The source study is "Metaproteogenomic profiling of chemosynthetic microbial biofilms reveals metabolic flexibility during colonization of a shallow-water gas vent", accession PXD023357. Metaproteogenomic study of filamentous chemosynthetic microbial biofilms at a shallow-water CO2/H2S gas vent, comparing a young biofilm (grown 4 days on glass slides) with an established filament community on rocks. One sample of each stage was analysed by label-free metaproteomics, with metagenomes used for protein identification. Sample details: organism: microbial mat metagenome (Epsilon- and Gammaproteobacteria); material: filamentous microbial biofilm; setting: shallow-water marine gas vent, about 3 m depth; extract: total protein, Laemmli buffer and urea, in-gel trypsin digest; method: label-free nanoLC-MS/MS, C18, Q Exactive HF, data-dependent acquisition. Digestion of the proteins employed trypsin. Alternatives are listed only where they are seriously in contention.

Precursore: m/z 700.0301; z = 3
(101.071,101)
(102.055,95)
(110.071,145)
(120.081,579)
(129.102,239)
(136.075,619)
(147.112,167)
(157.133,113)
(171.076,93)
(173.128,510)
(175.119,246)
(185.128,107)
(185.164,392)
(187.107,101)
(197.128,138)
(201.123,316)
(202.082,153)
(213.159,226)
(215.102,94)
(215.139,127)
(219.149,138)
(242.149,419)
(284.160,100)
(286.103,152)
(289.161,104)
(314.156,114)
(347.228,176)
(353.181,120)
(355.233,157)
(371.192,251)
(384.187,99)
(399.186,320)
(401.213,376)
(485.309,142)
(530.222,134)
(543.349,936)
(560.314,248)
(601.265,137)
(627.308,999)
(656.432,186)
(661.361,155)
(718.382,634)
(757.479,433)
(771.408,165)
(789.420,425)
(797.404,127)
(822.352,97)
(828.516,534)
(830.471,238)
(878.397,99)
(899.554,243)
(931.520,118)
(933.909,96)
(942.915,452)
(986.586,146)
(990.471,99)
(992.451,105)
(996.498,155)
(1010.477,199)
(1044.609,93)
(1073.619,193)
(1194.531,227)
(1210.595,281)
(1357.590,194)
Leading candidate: ESSIMAFSTASSAATLPVSLK
How sure: probable, 90%
PTMs: none
Calculated monoisotopic mass: 2097.0664 Da
Matched intensity: 32%
Backbone bonds with an ion: 9 of 20
Neutral mass: 2097.068 Da
Order not fixed by the main ion series: E1-A10, P17-V18, S19-L20
Fragment matches: a1 at 102.055, F immonium at 120.081, y1-H2O at 129.102, y1 at 147.112, y4-NH3 2+ at 215.139, internal-PVS at 284.160, b3-H2O at 286.103, y3 at 347.228, b4-H2O at 399.186, b5-H2O at 530.222, y5 at 543.349, b6-H2O at 601.265, y6 at 656.432, y7 at 757.479, y8 at 828.516, y9 at 899.554, y10 at 986.586, y11 at 1073.619